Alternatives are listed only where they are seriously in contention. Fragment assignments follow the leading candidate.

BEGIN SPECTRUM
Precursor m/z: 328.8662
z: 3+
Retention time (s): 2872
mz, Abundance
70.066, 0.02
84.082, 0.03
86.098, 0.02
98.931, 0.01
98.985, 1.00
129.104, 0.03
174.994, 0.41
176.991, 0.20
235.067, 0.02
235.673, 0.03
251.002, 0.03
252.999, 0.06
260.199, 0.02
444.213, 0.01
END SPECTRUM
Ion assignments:
mz,ion
260.20,y2
235.67,y4²⁺
444.21,b4
70.07,immonium P
84.08,immonium K-NH3
86.10,immonium L/I
Candidate: KEEGAPLKL - 90%
Modified residues: none; Formula: C44H77N11O14; Calculated mass: 983.5651 Da; Error: +11.8 ppm; Backbone bonds with an ion: 3 of 8; Organism: Homo sapiens; Residues whose order the peaks leave open: K1-G4, P6-L7, K8-L9

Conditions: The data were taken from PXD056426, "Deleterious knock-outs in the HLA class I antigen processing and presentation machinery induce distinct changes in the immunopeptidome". Organism: Homo sapiens. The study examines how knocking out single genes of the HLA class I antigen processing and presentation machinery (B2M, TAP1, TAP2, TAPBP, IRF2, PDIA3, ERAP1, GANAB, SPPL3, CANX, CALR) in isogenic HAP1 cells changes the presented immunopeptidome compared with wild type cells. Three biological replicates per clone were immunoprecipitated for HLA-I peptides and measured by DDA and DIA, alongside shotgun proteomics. The sample: strain: HAP1; material: cultured cells; extract: HLA class I immunopeptides (W6/32 immunoprecipitation). A protease was not used on the sample before the peptides were measured. Precursors were fragmented using HCD; instrument: Q Exactive HF.